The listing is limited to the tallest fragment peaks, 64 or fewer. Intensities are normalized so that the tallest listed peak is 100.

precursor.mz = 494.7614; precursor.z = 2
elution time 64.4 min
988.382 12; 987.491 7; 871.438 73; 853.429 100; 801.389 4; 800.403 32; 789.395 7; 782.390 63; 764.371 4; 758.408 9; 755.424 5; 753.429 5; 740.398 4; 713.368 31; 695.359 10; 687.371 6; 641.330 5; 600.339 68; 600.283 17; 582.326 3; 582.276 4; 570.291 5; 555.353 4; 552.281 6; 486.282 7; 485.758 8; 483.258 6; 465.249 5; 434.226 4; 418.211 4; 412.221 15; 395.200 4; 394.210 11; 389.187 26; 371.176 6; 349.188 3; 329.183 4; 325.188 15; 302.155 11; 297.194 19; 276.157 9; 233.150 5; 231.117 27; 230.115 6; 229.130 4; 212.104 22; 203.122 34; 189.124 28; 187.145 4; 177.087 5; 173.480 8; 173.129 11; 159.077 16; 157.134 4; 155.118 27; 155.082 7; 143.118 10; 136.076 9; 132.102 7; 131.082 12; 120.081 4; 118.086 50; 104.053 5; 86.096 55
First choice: VMASPGGLSAV 99%
Chemical formula: C42H73N11O14S | Mass error: +2.4 ppm | Cleavages seen: 7 of 10 | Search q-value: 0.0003 | From protein: Anillin (ANLN, Q9NQW6) | Location: 924-934 | Precursor neutral mass: 987.508 Da
Assigned peaks: 853.429 -> b10-H2O | 871.438 -> b10 | 600.339 -> y7 | 782.390 -> b9-H2O | 86.096 -> Imm-L/I | 118.086 -> y1 | 203.122 -> a2 | 800.403 -> b9 | 713.368 -> b8 | 189.124 -> y2 | 231.117 -> b2 | 389.187 -> b4 | 212.104 -> int. PGG | 600.283 -> b7 | 159.077 -> int. AS | 325.188 -> int. PGGL | 412.221 -> int. PGGLS | 131.082 -> int. AS-CO | 302.155 -> b3 | 695.359 -> b8-H2O | 758.408 -> y9 | 276.157 -> y3 | 485.758 -> parent-H2O++ | 155.082 -> int. PG | 371.176 -> b4-H2O | 687.371 -> y8 | 483.258 -> int. PGGLSA | 104.053 -> Imm-M | 582.276 -> b7-H2O | 740.398 -> y9-H2O | 329.183 -> int. GLSA | 582.326 -> y7-H2O

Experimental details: This one is from Homo sapiens. The sample: run type: fraction series; strain: SK-N-MC expressing HLA-A*02:01; material: cells; health: Ewing sarcoma; treatment: untreated; extract: HLA class I peptides (bb7.2 immunoprecipitation); fraction: 7. The samples were not digested with a protease. Which instrument? Orbitrap Fusion.